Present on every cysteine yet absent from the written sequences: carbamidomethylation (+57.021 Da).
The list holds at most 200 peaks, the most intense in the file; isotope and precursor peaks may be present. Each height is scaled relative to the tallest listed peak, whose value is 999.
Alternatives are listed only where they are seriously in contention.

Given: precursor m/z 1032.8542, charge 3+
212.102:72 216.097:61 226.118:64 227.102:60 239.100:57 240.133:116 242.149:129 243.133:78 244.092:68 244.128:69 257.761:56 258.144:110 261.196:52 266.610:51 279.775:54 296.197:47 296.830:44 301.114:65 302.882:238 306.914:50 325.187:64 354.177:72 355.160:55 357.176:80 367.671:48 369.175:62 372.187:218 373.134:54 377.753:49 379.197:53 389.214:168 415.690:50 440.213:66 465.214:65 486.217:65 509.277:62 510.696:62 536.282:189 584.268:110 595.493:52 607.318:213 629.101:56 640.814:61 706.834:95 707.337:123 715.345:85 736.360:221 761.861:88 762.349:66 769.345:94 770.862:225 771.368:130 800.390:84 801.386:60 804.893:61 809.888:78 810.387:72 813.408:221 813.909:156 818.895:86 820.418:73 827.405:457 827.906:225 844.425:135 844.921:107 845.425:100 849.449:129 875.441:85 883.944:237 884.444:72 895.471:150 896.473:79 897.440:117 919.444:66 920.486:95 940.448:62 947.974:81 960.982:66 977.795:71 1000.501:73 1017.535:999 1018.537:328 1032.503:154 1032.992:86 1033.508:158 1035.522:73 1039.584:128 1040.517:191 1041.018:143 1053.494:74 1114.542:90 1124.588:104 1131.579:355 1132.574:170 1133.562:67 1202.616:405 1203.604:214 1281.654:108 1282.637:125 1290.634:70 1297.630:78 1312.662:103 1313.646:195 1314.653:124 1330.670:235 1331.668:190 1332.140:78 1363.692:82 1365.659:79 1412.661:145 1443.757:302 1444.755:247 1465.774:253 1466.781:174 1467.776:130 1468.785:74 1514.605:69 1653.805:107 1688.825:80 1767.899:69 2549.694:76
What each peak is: y4 (389.21); y5 +F (536.28); y6 +A (607.32); y7 +E (736.36); y8 +L (849.45); y9 +A (920.49); y10 +P (1017.54); y10²⁺ (509.28); y11 +N (1131.58); y12 +A (1202.62); y13 +Q (1330.67); y14 +I (1443.76); b2 +KE (258.14); b3 +N (372.19); b5 +PN[Deamidated] (584.27); b7 +AN (769.35); b8 +K (897.44); b12 (1297.63); b13 +D (1412.66); b13²⁺ (706.83); b14²⁺ +Q (770.86); b15 +I (1653.81); b15²⁺ (827.41); b16²⁺ +I (883.94); b17²⁺ +Q (947.97); b19²⁺ +AN (1040.52); y10-NH3 (1000.50); y11-NH3 (1114.54); y13-H2O (1312.66); y13-NH3 (1313.65); b2-H2O (240.13); b3-H2O (354.18); b3-NH3 (355.16); b4-H2O²⁺ (226.12); b12-NH3²⁺ (640.81); b14-H2O²⁺ (761.86); b14-NH3²⁺ (762.35); b15-NH3²⁺ (818.90); b16-NH3²⁺ (875.44); internal NP (212.10); internal EN-CO (216.10); internal QI (242.15); internal LE (243.13); internal EN (244.09); internal N[Deamidated]AN (301.11); internal DQI (357.18); internal EDQ (373.13); internal LEDQ (486.22); b13²⁺ M+1 (707.34); b14²⁺ M+1 (771.37); b15²⁺ M+1 (827.91); b16²⁺ M+1 (884.44); y10 M+1 (1018.54); b19²⁺ M+1 (1041.02); y11 M+1 (1132.57); y13-NH3 M+1 (1314.65); y13 M+1 (1331.67); y14 M+1 (1444.76)
Top candidate: KENPN[Deamidated]ANKGTLEDQIIQANPALEAFGNAK
Confidence in the match: 0.85
Other candidates: KENPNAN[Deamidated]KGTLEDQIIQANPALEAFGNAK 0.10
Same sequence; the site is what is uncertain.
Chemical formula: C133H214N38O47; Intensity explained: 62%; Source protein: Myosin-6 (Myh6, Q02566); Position in protein: 207-235; Precursor neutral mass: 3095.541 Da; Order taken from the database: K1-E2, P4-N5, A6-N7, G9-E12, G26-K29

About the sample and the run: Derived from Mus musculus. Heart lysates in RIPA buffer immunoprecipitated with anti-DBT, anti-MCCA or IgG on protein G beads; tryptic peptides analysed label-free by nanoLC C18 on Q Exactive HF, positive ESI, data-dependent acquisition. Experimental condition: genotype: wild type; treatment: anti-MCCA antibody pull-down. enzyme=trypsin. MS/MS fragmentation: HCD.